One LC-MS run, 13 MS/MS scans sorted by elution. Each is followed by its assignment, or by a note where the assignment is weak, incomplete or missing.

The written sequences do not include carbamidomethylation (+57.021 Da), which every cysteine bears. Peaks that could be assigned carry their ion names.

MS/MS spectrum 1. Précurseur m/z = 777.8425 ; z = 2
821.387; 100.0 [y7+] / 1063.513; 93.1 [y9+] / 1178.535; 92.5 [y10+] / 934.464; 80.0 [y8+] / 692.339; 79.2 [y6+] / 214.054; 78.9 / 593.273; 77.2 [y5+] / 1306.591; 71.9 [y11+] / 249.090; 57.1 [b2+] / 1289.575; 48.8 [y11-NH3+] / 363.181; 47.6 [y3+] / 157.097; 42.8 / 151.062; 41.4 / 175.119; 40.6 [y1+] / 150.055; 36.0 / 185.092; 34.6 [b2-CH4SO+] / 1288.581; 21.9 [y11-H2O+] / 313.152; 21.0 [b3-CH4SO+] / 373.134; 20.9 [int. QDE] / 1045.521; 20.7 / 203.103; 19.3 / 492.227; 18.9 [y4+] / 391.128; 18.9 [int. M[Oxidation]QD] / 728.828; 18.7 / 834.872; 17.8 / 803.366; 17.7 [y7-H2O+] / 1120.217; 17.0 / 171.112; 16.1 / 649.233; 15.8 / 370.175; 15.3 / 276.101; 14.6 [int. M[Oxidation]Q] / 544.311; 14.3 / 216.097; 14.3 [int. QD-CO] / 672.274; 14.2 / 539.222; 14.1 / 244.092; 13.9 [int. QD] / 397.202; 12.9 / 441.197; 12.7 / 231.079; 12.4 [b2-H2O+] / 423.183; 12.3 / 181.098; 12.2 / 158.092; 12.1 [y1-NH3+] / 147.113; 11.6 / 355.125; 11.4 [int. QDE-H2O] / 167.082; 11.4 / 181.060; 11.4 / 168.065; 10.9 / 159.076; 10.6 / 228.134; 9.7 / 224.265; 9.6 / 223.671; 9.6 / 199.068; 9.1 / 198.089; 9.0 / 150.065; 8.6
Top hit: TM[Oxidation]QDELEVTEGMR 99%
Monoisotopic mass: 1553.6702 Da
Explained intensity: 65%
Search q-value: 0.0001
Protein's organism: Madurella mycetomatis

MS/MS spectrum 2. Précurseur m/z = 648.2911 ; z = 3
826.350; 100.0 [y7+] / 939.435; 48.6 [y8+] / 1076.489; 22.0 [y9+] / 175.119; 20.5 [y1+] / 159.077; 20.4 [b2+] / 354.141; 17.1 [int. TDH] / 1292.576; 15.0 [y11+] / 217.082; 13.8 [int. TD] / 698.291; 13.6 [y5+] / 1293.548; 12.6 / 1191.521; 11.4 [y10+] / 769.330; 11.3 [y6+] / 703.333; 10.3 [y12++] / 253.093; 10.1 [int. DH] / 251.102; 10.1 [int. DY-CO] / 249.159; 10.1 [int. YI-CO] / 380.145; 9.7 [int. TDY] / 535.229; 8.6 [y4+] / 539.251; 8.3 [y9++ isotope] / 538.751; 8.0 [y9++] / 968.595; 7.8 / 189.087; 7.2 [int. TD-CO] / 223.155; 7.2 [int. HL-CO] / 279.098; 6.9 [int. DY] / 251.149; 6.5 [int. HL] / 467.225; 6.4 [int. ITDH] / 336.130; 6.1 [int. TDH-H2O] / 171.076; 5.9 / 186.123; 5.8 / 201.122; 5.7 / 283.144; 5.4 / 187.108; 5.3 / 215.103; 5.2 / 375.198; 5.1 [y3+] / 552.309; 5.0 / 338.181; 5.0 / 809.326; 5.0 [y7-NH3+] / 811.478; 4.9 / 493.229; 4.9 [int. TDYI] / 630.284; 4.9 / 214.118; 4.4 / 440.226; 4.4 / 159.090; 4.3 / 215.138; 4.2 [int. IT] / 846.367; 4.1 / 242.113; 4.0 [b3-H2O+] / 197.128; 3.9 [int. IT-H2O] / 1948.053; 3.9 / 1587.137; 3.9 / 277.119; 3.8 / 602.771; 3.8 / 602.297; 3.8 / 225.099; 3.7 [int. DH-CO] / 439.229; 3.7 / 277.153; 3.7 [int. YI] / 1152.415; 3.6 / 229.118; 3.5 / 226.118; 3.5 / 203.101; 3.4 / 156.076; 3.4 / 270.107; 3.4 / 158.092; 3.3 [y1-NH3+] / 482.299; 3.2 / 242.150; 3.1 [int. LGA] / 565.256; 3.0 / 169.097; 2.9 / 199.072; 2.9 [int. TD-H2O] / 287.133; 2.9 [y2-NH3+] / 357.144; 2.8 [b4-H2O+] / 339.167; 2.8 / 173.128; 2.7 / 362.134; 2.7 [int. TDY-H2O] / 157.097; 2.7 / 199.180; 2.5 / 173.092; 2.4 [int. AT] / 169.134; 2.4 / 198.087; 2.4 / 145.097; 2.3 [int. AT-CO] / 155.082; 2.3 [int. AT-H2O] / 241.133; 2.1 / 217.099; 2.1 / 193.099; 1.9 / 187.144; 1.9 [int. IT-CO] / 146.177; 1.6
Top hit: SATDYITDHLGAYCAER 99%
Monoisotopic mass: 1941.8527 Da
Explained intensity: 74%
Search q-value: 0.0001
Protein's organism: Madurella mycetomatis

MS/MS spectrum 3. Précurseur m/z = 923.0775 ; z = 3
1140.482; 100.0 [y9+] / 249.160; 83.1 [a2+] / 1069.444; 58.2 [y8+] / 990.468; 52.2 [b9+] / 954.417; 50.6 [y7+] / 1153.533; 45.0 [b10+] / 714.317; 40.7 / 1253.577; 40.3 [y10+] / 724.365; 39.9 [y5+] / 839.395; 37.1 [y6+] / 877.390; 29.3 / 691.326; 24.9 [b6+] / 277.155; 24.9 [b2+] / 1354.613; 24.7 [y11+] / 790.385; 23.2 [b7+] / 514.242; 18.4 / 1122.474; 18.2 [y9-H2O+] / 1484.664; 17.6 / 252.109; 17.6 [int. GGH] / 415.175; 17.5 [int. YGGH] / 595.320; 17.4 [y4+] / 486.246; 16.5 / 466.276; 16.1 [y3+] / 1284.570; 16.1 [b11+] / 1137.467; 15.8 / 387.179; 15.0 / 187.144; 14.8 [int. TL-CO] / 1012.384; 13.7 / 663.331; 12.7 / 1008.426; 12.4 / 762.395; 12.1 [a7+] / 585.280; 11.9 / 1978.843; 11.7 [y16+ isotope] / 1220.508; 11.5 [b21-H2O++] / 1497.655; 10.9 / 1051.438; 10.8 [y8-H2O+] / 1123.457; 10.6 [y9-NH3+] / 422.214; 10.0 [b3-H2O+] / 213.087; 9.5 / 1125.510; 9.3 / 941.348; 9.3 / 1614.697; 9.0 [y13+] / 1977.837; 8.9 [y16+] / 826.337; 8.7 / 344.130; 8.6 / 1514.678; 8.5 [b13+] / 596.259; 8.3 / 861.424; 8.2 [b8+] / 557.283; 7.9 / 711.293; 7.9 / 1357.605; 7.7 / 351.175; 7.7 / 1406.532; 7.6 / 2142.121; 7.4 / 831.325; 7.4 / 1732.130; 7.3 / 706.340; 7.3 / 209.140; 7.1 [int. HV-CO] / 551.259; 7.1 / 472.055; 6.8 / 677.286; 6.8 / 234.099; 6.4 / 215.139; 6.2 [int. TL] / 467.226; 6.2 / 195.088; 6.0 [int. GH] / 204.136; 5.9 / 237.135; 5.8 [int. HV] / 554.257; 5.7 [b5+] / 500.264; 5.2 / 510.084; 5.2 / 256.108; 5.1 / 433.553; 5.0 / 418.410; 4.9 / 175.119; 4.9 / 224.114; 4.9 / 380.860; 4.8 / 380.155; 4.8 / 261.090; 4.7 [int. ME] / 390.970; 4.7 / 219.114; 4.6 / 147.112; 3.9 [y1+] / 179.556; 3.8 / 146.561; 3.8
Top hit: YIYGGHVAEYMETLADDDEERYK 99%
Monoisotopic mass: 2766.2119 Da
Explained intensity: 66%
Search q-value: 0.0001
Protein's organism: Madurella mycetomatis

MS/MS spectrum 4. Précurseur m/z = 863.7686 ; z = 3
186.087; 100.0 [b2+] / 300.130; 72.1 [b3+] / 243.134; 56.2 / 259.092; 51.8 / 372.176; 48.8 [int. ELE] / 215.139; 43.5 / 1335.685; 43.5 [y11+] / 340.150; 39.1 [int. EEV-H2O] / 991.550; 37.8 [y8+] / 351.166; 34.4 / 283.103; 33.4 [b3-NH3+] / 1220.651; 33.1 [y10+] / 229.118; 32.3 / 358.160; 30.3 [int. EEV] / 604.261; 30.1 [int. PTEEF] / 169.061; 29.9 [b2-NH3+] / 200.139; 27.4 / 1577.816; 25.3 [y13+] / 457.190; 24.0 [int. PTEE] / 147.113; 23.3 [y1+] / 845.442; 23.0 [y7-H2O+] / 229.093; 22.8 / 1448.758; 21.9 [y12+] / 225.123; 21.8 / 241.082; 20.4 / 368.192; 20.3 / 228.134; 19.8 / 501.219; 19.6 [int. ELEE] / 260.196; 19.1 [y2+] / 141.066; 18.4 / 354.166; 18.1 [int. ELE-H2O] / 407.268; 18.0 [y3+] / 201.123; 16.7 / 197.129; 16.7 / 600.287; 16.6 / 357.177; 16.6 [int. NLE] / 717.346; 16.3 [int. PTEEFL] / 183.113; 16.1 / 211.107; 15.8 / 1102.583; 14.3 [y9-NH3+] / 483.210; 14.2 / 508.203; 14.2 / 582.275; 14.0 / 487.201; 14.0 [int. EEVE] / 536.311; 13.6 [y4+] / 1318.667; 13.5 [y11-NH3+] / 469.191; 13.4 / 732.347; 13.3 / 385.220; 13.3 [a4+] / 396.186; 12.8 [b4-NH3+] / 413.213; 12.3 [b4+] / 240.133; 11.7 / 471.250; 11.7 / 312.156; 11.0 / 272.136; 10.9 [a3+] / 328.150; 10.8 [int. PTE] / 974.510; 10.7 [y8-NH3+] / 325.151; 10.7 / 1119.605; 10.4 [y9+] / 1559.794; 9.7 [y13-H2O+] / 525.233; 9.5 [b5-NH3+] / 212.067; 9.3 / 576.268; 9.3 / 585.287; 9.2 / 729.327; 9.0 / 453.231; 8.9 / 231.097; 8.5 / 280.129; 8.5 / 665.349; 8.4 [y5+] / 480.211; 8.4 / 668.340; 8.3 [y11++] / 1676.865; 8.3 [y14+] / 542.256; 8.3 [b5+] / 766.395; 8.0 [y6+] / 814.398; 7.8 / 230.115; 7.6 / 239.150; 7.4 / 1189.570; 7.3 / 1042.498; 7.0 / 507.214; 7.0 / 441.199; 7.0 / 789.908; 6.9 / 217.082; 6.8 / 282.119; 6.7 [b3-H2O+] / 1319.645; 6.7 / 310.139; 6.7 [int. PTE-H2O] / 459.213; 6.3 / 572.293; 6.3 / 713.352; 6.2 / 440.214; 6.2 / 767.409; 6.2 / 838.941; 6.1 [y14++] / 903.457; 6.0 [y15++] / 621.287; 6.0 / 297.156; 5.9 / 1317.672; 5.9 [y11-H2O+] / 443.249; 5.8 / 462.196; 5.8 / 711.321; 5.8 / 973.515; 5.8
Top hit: ANNLELEEVEIDTQKPTEEFLK 99%
Monoisotopic mass: 2588.2857 Da
Explained intensity: 55%
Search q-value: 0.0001
Protein's organism: Madurella mycetomatis

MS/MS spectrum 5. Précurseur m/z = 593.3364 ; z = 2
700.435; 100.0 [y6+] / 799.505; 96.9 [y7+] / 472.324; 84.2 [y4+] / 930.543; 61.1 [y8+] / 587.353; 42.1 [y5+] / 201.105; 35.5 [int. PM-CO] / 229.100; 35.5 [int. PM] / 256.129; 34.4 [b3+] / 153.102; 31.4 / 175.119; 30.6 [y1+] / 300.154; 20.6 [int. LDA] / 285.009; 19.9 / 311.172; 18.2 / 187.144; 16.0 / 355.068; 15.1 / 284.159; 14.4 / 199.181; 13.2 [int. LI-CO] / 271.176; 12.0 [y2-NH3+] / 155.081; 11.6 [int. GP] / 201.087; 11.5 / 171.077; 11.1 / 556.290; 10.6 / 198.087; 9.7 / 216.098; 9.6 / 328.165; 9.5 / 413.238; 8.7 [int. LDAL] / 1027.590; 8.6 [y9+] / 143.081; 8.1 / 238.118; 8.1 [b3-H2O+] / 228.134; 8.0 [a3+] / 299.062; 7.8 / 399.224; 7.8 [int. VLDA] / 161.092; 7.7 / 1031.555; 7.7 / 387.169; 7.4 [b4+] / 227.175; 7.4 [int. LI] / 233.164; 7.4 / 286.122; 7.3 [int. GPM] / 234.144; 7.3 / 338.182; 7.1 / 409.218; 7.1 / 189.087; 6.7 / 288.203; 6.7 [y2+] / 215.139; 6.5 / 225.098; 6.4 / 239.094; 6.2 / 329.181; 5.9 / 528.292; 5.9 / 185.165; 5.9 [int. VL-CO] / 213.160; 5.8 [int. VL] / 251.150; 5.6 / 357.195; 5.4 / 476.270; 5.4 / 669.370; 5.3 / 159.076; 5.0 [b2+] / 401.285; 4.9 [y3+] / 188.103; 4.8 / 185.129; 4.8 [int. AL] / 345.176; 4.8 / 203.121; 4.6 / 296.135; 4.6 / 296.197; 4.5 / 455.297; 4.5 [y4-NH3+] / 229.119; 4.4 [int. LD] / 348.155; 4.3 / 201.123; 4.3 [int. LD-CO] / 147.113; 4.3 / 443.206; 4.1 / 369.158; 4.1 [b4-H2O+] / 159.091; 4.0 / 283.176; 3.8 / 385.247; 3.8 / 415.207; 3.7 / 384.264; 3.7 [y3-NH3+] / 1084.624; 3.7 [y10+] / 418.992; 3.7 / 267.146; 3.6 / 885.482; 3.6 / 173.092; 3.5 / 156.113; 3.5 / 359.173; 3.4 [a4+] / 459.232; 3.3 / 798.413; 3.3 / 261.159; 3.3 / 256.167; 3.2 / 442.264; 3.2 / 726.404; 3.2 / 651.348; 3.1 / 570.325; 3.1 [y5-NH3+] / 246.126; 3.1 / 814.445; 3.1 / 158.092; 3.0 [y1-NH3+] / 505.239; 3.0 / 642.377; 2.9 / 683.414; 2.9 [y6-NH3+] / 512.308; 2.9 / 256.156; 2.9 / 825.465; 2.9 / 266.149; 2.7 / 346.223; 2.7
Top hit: TGPMVLDALIR 99%
Monoisotopic mass: 1184.6587 Da
Explained intensity: 63%
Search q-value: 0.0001
Protein's organism: Madurella mycetomatis

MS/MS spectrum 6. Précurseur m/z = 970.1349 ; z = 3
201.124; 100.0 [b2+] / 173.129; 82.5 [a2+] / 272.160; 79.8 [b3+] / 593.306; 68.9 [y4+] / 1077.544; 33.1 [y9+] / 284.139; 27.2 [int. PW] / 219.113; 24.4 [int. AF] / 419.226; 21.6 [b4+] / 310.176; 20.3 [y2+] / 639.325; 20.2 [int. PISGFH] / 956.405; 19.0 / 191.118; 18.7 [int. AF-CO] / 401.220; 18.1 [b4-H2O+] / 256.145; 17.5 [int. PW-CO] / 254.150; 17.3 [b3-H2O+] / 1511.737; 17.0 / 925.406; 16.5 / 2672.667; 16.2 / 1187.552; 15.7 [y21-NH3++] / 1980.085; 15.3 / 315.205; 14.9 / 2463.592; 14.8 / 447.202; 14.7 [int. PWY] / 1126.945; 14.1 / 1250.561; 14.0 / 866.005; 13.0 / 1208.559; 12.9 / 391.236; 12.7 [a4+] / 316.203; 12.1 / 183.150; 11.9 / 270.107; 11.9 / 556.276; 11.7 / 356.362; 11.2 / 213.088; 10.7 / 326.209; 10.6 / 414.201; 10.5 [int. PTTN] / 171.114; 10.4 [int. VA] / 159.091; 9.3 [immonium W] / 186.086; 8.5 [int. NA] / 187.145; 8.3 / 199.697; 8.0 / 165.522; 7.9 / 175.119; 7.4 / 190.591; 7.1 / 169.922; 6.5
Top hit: TVAFVPISGFHGDNM[Oxidation]LEPTTNAPWYK 60%

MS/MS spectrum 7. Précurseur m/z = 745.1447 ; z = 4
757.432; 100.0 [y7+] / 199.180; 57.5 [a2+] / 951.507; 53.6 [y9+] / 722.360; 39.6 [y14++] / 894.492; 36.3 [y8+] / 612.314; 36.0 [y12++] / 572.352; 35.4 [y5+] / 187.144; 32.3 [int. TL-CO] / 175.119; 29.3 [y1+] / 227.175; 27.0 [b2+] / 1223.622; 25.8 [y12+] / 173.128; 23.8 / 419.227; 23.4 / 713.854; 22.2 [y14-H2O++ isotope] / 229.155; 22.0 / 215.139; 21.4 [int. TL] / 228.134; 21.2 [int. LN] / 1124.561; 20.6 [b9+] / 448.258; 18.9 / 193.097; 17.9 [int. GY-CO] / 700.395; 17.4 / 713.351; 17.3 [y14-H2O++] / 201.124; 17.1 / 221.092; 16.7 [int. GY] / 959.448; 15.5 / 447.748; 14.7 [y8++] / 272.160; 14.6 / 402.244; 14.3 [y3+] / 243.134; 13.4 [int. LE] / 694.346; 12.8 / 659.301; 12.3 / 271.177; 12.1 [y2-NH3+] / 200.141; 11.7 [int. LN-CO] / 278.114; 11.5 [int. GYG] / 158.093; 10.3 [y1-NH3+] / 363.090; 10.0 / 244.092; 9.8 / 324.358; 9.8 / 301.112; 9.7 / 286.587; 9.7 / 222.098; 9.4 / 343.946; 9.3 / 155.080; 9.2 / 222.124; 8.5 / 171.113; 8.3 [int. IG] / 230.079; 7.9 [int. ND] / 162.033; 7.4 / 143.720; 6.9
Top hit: LLEYFKNDTLALIGYGSQGHGQGLNLR 90%
Monoisotopic mass: 2976.5458 Da
Explained intensity: 72%
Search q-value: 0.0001
Protein's organism: Madurella mycetomatis

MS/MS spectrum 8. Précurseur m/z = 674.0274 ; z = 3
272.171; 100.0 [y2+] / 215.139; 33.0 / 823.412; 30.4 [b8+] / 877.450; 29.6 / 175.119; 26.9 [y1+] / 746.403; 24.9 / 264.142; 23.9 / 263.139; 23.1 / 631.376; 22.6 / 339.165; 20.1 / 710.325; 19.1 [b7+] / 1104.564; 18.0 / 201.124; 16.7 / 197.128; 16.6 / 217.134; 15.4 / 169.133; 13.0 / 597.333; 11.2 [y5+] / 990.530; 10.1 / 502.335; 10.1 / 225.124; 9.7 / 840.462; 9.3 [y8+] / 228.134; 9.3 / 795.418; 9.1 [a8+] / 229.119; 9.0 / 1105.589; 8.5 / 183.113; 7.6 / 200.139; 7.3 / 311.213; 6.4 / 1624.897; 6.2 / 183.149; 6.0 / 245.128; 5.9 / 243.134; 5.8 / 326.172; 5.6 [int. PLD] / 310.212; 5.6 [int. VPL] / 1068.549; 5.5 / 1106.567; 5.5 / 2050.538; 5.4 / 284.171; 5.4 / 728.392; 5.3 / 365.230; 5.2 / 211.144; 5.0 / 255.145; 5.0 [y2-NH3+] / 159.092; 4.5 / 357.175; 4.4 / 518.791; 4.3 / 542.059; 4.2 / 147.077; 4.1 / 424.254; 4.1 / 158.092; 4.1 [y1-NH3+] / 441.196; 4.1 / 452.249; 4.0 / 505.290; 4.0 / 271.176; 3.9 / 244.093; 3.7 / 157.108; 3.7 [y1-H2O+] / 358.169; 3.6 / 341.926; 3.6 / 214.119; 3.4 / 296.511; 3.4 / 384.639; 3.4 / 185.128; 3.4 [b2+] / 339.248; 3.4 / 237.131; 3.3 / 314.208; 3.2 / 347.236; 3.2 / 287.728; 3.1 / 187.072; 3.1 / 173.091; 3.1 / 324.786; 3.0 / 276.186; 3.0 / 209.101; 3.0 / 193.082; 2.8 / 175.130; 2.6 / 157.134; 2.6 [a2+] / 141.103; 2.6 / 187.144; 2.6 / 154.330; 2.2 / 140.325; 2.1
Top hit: ALAHEMGIPFLGSVPLDPR 90%
Monoisotopic mass: 2019.0612 Da
Explained intensity: 32%
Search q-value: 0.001
Protein's organism: Madurella mycetomatis

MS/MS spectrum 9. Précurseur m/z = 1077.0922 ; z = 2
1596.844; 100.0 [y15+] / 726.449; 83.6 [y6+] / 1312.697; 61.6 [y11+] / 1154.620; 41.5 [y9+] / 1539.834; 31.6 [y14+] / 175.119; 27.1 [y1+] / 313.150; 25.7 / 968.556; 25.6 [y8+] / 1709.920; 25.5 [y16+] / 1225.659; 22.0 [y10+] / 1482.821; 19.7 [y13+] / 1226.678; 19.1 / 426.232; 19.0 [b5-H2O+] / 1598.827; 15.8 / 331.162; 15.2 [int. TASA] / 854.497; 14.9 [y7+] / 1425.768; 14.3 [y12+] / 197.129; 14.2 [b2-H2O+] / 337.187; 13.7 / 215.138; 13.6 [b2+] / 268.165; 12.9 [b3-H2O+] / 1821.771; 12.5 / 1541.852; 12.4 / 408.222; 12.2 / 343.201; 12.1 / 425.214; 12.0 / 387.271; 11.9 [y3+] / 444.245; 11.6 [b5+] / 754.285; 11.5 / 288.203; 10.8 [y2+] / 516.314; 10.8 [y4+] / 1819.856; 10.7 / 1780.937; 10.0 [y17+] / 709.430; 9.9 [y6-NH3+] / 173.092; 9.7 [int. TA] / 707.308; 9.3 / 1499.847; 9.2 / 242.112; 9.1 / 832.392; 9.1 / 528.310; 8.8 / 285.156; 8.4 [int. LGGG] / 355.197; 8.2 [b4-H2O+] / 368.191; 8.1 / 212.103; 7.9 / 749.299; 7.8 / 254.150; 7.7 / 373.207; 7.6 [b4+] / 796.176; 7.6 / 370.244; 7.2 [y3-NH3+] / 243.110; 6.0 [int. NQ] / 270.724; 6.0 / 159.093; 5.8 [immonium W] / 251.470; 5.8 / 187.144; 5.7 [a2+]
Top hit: ITASALGGGLSAWNQPIEVIR 99%
Monoisotopic mass: 2152.1641 Da
Explained intensity: 72%
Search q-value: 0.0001
Protein's organism: Madurella mycetomatis

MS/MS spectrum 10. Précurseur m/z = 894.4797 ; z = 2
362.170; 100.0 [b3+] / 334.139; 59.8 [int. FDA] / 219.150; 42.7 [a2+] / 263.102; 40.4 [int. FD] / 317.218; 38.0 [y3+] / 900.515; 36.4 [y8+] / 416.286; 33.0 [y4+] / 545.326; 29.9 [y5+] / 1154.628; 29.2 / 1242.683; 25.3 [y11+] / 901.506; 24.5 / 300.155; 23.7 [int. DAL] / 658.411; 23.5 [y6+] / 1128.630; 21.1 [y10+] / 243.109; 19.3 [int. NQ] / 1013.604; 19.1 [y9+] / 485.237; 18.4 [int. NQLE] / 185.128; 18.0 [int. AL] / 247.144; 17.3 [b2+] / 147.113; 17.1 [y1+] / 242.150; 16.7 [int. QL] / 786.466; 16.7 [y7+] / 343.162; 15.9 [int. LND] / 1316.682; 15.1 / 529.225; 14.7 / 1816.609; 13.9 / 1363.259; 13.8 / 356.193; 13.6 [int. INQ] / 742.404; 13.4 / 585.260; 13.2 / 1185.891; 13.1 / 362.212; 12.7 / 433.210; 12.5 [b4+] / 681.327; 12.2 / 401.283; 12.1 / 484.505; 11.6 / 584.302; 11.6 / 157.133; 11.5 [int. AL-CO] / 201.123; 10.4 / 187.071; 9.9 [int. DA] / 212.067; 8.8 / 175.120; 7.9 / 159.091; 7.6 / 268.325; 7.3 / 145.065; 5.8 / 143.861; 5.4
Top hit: VFDALNDINQLEVGIK 99%
Monoisotopic mass: 1786.9465 Da
Explained intensity: 72%
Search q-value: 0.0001
Protein's organism: Madurella mycetomatis

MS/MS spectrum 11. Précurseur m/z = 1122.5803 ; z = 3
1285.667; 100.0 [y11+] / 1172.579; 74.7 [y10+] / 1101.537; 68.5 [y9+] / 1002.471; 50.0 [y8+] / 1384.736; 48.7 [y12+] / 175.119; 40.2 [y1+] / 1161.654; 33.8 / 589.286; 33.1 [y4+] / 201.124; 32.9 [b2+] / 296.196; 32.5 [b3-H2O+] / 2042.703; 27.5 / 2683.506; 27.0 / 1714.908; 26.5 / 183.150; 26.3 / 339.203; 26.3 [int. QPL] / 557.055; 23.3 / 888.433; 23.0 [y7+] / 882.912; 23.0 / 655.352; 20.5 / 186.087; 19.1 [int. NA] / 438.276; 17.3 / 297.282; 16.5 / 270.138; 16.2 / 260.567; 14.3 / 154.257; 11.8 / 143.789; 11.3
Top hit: LSIVGVESGAQPLTNADESIVLAVNGEIYNHR 90%
Monoisotopic mass: 3364.7263 Da
Explained intensity: 65%
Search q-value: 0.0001
Protein's organism: Madurella mycetomatis

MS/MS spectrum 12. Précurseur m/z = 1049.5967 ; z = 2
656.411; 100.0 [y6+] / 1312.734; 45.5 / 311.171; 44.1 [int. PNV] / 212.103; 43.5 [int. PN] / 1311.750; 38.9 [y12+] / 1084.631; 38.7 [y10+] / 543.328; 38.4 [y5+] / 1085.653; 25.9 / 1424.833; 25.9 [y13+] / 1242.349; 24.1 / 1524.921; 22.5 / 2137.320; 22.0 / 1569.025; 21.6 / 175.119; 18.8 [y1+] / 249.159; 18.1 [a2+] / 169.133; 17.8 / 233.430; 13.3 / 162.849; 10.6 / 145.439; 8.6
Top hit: IYSPNVLNLTLVDLPGLTR 90%
Monoisotopic mass: 2097.1834 Da
Explained intensity: 63%
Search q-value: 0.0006
Protein's organism: Madurella mycetomatis

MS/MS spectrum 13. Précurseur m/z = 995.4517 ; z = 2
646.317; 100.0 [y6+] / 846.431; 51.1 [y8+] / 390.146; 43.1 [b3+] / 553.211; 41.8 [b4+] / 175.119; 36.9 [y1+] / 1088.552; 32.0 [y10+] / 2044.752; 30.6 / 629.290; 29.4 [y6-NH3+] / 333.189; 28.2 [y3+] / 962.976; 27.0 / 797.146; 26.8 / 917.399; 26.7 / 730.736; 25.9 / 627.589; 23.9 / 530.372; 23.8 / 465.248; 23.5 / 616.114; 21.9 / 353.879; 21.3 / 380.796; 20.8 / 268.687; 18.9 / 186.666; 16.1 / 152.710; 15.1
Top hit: [Gln->pyro-Glu]-QFMYFDSLESLPTDSAR 90%
Monoisotopic mass: 1988.8826 Da
Explained intensity: 53%
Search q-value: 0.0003
Protein's organism: Madurella mycetomatis

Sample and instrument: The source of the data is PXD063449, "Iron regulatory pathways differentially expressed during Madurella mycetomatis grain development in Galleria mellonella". Sampled organism(s): Madurella mycetomatis. Sample conditions: strain: MM55; material: mycelia; treatment: iron limitation; time: 7 days; medium: iron-deplete yeast nitrogen base with glucose and glutamine, pH 6.5; extract: SDS lysate, FASP tryptic digest. Protein digestion was performed with trypsin. Measured on Q Exactive (HCD).